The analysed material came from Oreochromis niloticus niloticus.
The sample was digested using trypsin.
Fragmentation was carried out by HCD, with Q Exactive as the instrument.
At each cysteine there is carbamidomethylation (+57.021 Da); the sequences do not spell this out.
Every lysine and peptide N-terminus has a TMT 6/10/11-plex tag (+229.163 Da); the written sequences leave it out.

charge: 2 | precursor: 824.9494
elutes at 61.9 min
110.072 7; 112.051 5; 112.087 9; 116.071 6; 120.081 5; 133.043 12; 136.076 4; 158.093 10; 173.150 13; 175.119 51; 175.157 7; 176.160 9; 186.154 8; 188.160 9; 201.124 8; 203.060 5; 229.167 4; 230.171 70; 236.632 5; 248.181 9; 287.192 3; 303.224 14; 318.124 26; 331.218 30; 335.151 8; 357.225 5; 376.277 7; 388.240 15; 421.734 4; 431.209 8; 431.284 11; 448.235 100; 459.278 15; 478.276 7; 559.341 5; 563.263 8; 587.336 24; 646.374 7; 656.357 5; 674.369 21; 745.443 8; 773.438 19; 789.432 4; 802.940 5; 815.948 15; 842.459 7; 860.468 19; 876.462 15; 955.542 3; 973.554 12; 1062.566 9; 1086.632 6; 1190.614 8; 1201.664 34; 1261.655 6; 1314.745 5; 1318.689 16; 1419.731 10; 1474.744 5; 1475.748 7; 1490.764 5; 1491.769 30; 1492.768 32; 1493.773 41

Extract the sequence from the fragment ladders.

The precursor, m/z 824.9494 with charge state 2+, has neutral mass 1647.884 Da.

Take water plus a proton (19.018) as the start and read the y series from the C-terminus:
y1 175.119: +156.101 = R
y2 335.151: +160.032 = C(+57.02)
y3 448.235: +113.084 = L/I
y4 563.263: +115.028 = D
y6 789.432: +226.169 = a mass that would fit L/I + L/I
y7 876.462: +87.030 = S
y9 1062.566: +186.104 = a gap that may be S + V (this step gives no order)
y10 1190.614: +128.048 = Q
y11 1261.655: +71.041 = A
y12 1318.689: +57.034 = G
From the last y ion to the whole peptide (MH+): 330.20 = T with the terminal +229.16

From a start of one proton (1.007), the b ions read from the N-terminal end:
b1 331.218: +330.211 = T with the terminal +229.16
b2 388.240: +57.022 = G
b3 459.278: +71.038 = A
b4 587.336: +128.058 = Q
b5 674.369: +87.033 = S
b6 773.438: +99.069 = V
b7 860.468: +87.030 = S
b8 973.554: +113.086 = L/I
b9 1086.632: +113.078 = L/I
b10 1201.664: +115.032 = D
b11 1314.745: +113.081 = L/I
(MH+ - H2O) less the final b ion: 316.14 = a gap that may be C(+57.02) + R (this step gives no order)

The peptide TGAQSVSLLDLCR is the match, with a theoretical mass of 1647.882 Da. Telling L from I takes more than these masses.

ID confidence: very strong, 99%
Fragment assignments: {"y1": 175.119, "y2": 335.151, "y3": 448.235, "y4": 563.263, "y6": 789.432, "y7": 876.462, "y9": 1062.566, "y10": 1190.614, "y11": 1261.655, "y12": 1318.689, "b1": 331.218, "b2": 388.240, "b3": 459.278, "b4": 587.336, "b5": 674.369, "b6": 773.438, "b7": 860.468, "b8": 973.554, "b9": 1086.632, "b10": 1201.664, "b11": 1314.745, "y1-NH3": 158.093, "y2-NH3": 318.124, "y3-NH3": 431.209, "b5-H2O": 656.357, "b7-H2O": 842.459, "b8-H2O": 955.542, "a1": 303.224, "a3": 431.284, "a4": 559.341, "a5": 646.374, "a6": 745.443, "precursor-H2O++": 815.948, "internal SL": 201.124, "immonium R-NH3": 112.087, "immonium C(cam)": 133.043, "whole tag": 230.171}